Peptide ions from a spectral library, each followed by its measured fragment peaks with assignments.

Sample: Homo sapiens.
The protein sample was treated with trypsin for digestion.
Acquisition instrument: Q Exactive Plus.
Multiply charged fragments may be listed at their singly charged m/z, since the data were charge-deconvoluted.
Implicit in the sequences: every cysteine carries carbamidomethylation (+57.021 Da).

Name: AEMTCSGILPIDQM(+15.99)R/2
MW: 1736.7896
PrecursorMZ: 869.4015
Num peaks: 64
104.053 1 Imm-M
110.071 10
129.102 8
130.087 2
136.076 2
147.113 5
158.813 3
170.063 1
175.118 3 y1
201.087 14 b2
204.133 1
228.133 2
229.097 2
233.095 2 internal MT
245.131 1
251.150 1
258.143 2 internal SGI
262.083 1 internal TC
272.517 1
298.178 2
305.182 3
332.127 4 b3
365.192 2
409.881 2
415.161 2 b4-H2O
418.268 2
433.172 3 b4
450.211 6 y3
519.226 2
535.347 2
557.237 1
565.238 8 y4
635.327 2
711.380 17 y6-CH4SO
713.357 1
737.257 2 b7
745.338 2
769.447 1
770.888 1
775.375 100 y6
787.894 2
822.349 3 a8
824.454 8
832.329 5 b8-H2O
850.343 10 b8
863.082 4
863.761 8
864.113 2
888.460 44 y7
931.829 2
945.410 3 b9-H2O
963.429 6 b9
994.554 2
1001.525 4
1058.568 15 y9
1059.543 4
1060.502 1
1081.588 3
1145.600 11 y10
1162.293 2
1241.638 1 y11-CH4SO
1252.768 2
1305.629 10 y11
1406.646 6
Conf.: 99%